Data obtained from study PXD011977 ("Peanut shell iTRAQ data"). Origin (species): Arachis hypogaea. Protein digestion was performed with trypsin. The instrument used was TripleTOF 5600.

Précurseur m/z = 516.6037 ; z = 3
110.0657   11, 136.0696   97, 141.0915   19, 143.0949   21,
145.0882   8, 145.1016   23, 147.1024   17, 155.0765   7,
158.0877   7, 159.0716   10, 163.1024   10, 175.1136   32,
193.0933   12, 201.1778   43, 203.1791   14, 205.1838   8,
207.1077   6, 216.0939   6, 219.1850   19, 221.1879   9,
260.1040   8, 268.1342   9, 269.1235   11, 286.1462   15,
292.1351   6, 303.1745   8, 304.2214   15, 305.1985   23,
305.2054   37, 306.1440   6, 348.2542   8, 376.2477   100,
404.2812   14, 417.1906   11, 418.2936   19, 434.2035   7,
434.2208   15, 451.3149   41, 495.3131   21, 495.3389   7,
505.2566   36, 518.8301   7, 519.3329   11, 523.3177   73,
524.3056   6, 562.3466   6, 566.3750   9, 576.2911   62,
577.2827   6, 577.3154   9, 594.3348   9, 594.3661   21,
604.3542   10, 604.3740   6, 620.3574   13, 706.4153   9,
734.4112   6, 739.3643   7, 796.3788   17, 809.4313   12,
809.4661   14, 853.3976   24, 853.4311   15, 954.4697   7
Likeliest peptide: [+304.2054]-AFATGGYAAMQR (99%)
Modifications: an iTRAQ 8-plex tag on the N-terminus
Elemental formula: C61[13C]7H106N19[15N]O19S
Monoisotopic mass: 1546.7869 Da
Precursor mass error: +1.5 ppm
Matched intensity: 36%
Cleavages seen: 10 of 11
Neutral mass: 1546.789 Da
Order not fixed by the main ion series: Q11-R12
Fragment assignments: y2 = 303.1745, y3 = 434.2208, y4 = 505.2566, y5 = 576.2911, y6 = 739.3643, y7 = 796.3788, y8 = 853.3976, b1 = 376.2477, b2 = 523.3177, b3 = 594.3661, b6 = 809.4313, y2-NH3 = 286.1462, y3-NH3 = 417.1906, b5-H2O = 734.4112, a1 = 348.2542, int(YAA) = 306.1440